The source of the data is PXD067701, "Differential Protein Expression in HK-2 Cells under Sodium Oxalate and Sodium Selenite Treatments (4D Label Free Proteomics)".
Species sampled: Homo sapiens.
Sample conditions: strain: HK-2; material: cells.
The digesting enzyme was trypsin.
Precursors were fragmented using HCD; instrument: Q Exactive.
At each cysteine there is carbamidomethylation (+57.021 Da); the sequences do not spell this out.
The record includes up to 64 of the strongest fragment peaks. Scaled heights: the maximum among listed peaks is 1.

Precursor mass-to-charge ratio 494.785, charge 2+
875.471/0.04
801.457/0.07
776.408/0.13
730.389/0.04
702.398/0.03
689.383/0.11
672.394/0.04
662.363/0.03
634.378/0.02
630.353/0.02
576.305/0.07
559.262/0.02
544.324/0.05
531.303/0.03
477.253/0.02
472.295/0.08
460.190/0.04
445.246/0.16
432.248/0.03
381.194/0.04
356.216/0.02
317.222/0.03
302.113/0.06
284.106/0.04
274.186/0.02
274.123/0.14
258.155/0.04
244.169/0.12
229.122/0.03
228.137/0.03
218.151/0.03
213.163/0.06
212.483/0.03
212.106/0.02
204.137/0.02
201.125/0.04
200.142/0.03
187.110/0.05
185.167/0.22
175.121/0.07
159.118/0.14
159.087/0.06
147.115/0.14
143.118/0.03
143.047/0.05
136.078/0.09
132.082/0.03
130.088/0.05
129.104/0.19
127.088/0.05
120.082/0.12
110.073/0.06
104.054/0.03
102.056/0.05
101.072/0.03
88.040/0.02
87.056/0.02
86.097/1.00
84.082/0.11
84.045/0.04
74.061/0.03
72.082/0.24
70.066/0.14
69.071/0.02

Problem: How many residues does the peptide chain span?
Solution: 9 amino acid residues.

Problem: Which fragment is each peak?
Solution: imm L/I (86.097), imm V (72.082), a2 (185.167), y1-H2O (129.104), y1 (147.115), y7 (776.408), imm K-NH3 (84.082), b2 (213.163), y1-NH3 (130.088), y2-NH3 (201.125), y8 (875.471), internal NMVD (460.190), y3 (317.222), imm M (104.054), y4 (432.248), y6 (662.363), y2 (218.151), y2-H2O (200.142), imm D (88.040), imm N (87.056)

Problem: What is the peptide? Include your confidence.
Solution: IVNMVDVAK
How sure: 99%
Competing matches: -

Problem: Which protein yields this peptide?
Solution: Eukaryotic translation initiation factor 5 (EIF5, P55010), residues 36 to 44.

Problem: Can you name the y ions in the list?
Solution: y1, y2, y3, y4, y6, y7 and y8.

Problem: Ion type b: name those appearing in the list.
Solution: b2.